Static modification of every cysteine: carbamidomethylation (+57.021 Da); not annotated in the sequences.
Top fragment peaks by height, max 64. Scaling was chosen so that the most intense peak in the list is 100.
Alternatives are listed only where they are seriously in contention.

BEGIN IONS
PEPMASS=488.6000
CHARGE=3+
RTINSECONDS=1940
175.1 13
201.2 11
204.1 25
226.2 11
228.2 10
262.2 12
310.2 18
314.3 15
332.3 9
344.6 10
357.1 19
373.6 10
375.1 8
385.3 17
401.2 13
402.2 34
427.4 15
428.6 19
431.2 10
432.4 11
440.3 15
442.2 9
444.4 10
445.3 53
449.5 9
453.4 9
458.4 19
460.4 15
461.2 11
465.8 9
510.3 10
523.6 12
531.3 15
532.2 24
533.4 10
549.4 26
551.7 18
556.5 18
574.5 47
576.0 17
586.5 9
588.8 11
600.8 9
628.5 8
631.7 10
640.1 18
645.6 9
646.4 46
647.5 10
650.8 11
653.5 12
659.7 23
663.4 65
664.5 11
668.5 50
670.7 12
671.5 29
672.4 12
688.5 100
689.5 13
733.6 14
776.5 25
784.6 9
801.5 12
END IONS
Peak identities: {"y2 +GK": 204.1, "y3 +K": 332.3, "y4 +L": 445.3, "y5 +E": 574.5, "y6 +N": 688.5, "y7 +L": 801.5, "y7^2": 401.2, "y8^2 +N": 458.4, "y11^2 +TDF": 640.1, "y12^2 +G": 668.5, "b4": 402.2, "b5 +F": 549.4, "b6 +N": 663.4, "b7 +L": 776.5, "b9^2 +NE": 510.3, "y3-18": 314.3, "y4-18": 427.4, "b5-18": 531.3, "b6+i": 664.5, "y6+i": 689.5}
Sequence: KGTDFNLNELKGK
How sure: 0.99
Formula: C64H106N18O21
Monoisotopic mass: 1462.7780 Da
Precursor mass error: +0.1 ppm
Cleavages seen: 10 of 12
Precursor neutral mass: 1462.778 Da
Residues the ladder does not order: T3-D4, G12-K13

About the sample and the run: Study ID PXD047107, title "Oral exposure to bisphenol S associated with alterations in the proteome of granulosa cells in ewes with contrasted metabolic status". Sample from Ovis aries. The study examines how chronic oral bisphenol S exposure (0 or 50 µg/kg/day) affects the granulosa cell proteome of ewes on restricted or well-fed diets, in a 2x2 design with 4 pooled biological replicates per group. Recorded for this sample: strain: Ile-de-France; material: granulosa cells from preovulatory follicles; fraction: gel band 1. The peptides result from digestion with trypsin. MS used: LTQ Orbitrap Velos. Fragment tolerance: 0.5 m/z.